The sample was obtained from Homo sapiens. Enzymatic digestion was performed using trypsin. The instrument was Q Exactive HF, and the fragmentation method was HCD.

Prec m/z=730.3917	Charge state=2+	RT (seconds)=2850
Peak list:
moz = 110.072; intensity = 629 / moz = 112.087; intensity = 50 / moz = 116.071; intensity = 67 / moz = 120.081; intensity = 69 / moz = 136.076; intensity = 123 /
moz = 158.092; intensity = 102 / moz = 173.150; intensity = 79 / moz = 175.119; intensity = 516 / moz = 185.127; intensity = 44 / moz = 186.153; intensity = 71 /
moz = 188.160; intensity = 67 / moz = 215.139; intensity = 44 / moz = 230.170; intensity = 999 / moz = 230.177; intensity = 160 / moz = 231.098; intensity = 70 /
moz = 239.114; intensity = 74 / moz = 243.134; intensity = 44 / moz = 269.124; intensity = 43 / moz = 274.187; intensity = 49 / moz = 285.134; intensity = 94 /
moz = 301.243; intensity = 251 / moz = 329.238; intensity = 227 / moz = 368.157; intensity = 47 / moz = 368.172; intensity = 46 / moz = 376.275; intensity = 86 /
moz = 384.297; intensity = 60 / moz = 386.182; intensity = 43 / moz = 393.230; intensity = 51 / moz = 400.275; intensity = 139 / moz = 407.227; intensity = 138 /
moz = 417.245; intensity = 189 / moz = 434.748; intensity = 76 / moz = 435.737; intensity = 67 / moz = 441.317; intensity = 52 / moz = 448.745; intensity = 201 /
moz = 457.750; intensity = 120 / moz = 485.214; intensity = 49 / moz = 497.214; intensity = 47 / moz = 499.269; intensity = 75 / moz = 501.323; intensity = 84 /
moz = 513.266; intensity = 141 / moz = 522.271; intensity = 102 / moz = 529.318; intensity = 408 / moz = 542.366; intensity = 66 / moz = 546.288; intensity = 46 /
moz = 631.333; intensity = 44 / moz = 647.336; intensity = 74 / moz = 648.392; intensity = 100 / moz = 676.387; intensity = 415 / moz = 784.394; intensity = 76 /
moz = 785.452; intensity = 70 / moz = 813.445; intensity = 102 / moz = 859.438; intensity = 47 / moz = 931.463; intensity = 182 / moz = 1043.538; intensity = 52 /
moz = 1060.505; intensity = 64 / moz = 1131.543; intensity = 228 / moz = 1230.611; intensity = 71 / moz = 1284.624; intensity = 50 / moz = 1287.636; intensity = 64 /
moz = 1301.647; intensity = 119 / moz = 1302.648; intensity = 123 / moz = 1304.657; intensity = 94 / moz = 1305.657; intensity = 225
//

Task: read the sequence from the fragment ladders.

Precursor: m/z 730.3917; charge: 2+; neutral mass: 1458.769 Da.

y series, reading in from the C-terminus, initial value water plus a proton (19.018):
y1 175.119: +156.101 = R
y3 417.245: +242.126 = tentatively E + L/I, order unknown
y4 546.288: +129.043 = E
y5 647.336: +101.048 = T
y6 784.394: +137.058 = H
y7 931.463: +147.069 = F
y8 1060.505: +129.042 = E
y9 1131.543: +71.038 = A
Last y -> MH+ (whole peptide): 328.23 = V with the terminal +229.16

b series, N-terminal residue first, counted from a proton (1.007):
b1 329.238: +328.231 = V with the terminal +229.16
b2 400.275: +71.037 = A
b3 529.318: +129.043 = E
b4 676.387: +147.069 = F
b5 813.445: +137.058 = H
b7 1043.538: +230.093 = tentatively E + T, or M + V, order unknown
From: last b ion; to: whole peptide (MH+ - H2O); difference: 398.23 = a gap, not read here

That gives [TMT6plex]-VAEFHTE[gap 242.126]R; these steps do not settle the rest.

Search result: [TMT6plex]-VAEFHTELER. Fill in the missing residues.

242.126 = LE (calculated 242.127)
The whole peptide comes to 1458.767 Da, against 1458.769 measured.

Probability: 0.99
Fragment assignments: imm. H at 110.072, imm. R-NH3 at 112.087, imm. F at 120.081, y1-NH3 at 158.092, y1 at 175.119, internal EL-CO at 215.139, intact tag at 230.170, internal TE at 231.098, internal HT at 239.114, internal EL at 243.134, internal FH at 285.134, a1 at 301.243, b1 at 329.238, internal HTE at 368.157, internal FHT-H2O at 368.172, internal FHT at 386.182, b2 at 400.275, b5++ at 407.227, y3 at 417.245, b6-H2O++ at 448.745, b6++ at 457.750, internal AEFH at 485.214, a3 at 501.323, b7-H2O++ at 513.266, b7++ at 522.271, b3 at 529.318, y4 at 546.288, y5 at 647.336, a4 at 648.392, b4 at 676.387, y6 at 784.394, a5 at 785.452, b5 at 813.445, y7 at 931.463, b7 at 1043.538, y8 at 1060.505, y9 at 1131.543